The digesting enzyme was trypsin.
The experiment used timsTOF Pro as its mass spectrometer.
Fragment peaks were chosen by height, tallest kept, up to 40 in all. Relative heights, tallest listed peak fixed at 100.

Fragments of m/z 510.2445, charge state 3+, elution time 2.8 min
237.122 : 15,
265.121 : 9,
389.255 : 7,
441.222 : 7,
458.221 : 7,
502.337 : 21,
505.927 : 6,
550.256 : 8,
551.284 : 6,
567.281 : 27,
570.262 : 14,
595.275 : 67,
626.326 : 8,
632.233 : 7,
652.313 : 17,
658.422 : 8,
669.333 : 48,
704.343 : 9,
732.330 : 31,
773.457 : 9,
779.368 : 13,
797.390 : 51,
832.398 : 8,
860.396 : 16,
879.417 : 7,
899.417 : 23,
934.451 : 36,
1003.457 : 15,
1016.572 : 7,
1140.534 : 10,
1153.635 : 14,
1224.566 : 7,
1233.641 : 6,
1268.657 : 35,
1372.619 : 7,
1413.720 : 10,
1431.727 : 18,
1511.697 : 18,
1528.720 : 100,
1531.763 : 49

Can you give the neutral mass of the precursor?
Subtract 1.00728 from the m/z and multiply the result by 3: 1527.712 Da.

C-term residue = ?
That is arginine (R).

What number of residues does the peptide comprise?
Residue count: 11.

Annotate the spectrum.
441.222 is y3, 458.221 is b3, 567.281 is a4, 570.262 is y4, 595.275 is b4, 652.313 is y5-17, 669.333 is y5, 704.343 is a5, 732.330 is b5, 797.390 is y6, 832.398 is a6, 860.396 is b6, 934.451 is y7, 1372.619 is y10, 1528.720 is p

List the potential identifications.
RDWHHQVEHER
Estimated confidence: 0.99

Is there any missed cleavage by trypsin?
1 found, after R1.

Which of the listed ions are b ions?
b3, b4, b5 and b6.

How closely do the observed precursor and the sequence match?
+2.4 ppm, based on a calculated m/z of 510.2433.

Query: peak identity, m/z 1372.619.
The peak at m/z 1372.619 comes from y10, that is, the last 10 residues (DWHHQVEHER), charge 1+.